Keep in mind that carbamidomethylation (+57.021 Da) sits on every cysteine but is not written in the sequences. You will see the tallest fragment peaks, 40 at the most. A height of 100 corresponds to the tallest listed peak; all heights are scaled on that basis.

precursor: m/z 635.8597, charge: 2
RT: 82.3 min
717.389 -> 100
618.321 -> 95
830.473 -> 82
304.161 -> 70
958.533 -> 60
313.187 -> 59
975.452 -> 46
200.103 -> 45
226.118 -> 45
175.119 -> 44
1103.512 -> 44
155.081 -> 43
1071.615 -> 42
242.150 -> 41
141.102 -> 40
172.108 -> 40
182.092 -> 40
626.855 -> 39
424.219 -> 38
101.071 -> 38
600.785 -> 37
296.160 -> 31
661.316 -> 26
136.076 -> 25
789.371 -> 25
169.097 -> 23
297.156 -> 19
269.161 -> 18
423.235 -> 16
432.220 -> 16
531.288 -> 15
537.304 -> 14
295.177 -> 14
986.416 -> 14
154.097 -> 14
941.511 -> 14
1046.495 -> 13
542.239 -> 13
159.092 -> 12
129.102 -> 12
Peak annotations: 175.119 [y1+ +R] | 304.161 [y2+ +E] | 432.220 [y3+ +Q] | 531.288 [y4+ +V] | 618.321 [y5+ +S] | 717.389 [y6+ +V] | 830.473 [y7+ +L] | 958.533 [y8+ +Q] | 1071.615 [y9+ +L] | 200.103 [b2+ +QA] | 313.187 [b3+ +L] | 941.511 [y8-NH3+] | 182.092 [b2-H2O+] | 295.177 [b3-H2O+] | 296.160 [b3-NH3+] | 423.235 [b4-H2O+] | 424.219 [b4-NH3+] | 537.304 [b5-NH3+] | 101.071 [a1+] | 172.108 [a2+] | 626.855 [prec-H2O++] | 242.150 [LQ internal]
Proposed sequence: QALQLVSVQER (prob. 99%)
PTMs: none | Chemical formula: C54H95N17O18 | Mass error: +0.6 ppm | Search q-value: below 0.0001 | Protein's organism: Leishmania tarentolae

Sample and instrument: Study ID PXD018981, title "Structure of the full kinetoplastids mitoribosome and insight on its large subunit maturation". The study covers Leishmania tarentolae and Trypanosoma cruzi cruzi. Cryo-EM study of mitoribosomes purified from the kinetoplastid parasites Leishmania tarentolae and Trypanosoma cruzi. Proteomics of the purified mitoribosome samples identifies their protein composition. The two species are analysed separately, without a treatment comparison. Enzymatic digestion was performed using trypsin. The instrument in this experiment was Q Exactive; ions were fragmented by HCD.